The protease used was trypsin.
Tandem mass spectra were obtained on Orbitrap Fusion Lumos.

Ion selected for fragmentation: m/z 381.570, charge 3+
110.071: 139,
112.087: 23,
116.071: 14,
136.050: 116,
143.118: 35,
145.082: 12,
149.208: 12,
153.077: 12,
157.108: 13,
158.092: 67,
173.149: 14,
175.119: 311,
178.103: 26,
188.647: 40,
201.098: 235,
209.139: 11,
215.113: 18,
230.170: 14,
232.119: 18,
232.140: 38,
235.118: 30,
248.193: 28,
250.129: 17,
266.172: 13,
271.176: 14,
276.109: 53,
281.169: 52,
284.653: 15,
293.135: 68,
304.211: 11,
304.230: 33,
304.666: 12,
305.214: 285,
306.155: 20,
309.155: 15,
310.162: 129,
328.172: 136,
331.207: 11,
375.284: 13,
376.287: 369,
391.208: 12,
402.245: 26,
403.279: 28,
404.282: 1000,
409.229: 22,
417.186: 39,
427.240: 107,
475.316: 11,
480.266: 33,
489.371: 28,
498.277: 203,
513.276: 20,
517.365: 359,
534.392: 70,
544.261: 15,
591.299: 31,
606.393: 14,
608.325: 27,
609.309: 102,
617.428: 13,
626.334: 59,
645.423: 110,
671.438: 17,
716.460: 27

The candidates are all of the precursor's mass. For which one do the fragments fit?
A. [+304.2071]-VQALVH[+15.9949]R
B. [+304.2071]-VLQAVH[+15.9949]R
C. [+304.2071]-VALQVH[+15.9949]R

Select B ([+304.2071]-VLQAVH[+15.9949]R).

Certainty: 90%
Fragment matches:
immonium H 110.07
immonium R-NH3 112.09
y1-H2O 157.11
y1-NH3 158.09
y1 175.12
cleaved tag 305.21
y2-H2O 310.16
y2 328.17
a1 376.29
b1 404.28
y3-H2O 409.23
y3 427.24
y4-H2O 480.27
a2 489.37
y4 498.28
b2 517.37
y5-NH3 609.31
a3 617.43
y5 626.33
b3 645.42
b4 716.46